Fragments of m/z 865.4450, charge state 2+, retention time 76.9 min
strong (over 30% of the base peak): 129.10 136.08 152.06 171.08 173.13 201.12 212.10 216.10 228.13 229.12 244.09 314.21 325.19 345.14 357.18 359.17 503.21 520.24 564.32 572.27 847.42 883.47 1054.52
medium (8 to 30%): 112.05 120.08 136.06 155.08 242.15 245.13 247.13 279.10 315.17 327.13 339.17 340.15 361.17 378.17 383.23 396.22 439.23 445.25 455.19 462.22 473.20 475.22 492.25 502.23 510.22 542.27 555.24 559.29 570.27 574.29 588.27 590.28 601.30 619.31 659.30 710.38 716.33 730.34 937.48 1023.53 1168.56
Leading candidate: TVLMNPNIASVQTNEV (confidence 99%)
Modified residues: none
Elemental formula: C73H124N20O26S
Calculated monoisotopic mass: 1728.8716 Da
Precursor mass error: +2.2 ppm
Explained intensity: 43%
Bonds covered: 9 of 15
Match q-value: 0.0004
Protein match: Carbamoyl-phosphate synthase [ammonia], mitochondrial (CPS1, P31327)
Position in protein: 459-474
Organism: Homo sapiens
Precursor neutral mass: 1728.875 Da
Residues whose order the peaks leave open: T1-V2, P6-I8, A9-V11, E15-V16
What each peak is: a2 at 173.13 | b2 at 201.12 | y2-H2O at 229.12 | y2 at 247.13 | b3 at 314.21 | internal SVQ at 315.17 | internal PNI at 325.19 | internal TNE-H2O at 327.13 | internal TNE at 345.14 | internal LMN at 359.17 | y3 at 361.17 | internal PNIA at 396.22 | internal NPNI at 439.23 | b4 at 445.25 | y4 at 462.22 | internal QTNE at 473.20 | b5-NH3 at 542.27 | b5 at 559.29 | y5-H2O at 572.27 | y5 at 590.28 | y8 at 847.42 | b8 at 883.47 | b9-NH3 at 937.48 | b10-H2O at 1023.53

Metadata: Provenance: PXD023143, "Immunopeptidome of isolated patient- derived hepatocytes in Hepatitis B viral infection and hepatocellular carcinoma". The origin of the sample is Homo sapiens. Sample details: extract: HLA-I bound peptides (immunoprecipitation). The peptides went into the measurement without being digested by a protease. Instrument used: Orbitrap Fusion Lumos. Fragmentation used: HCD.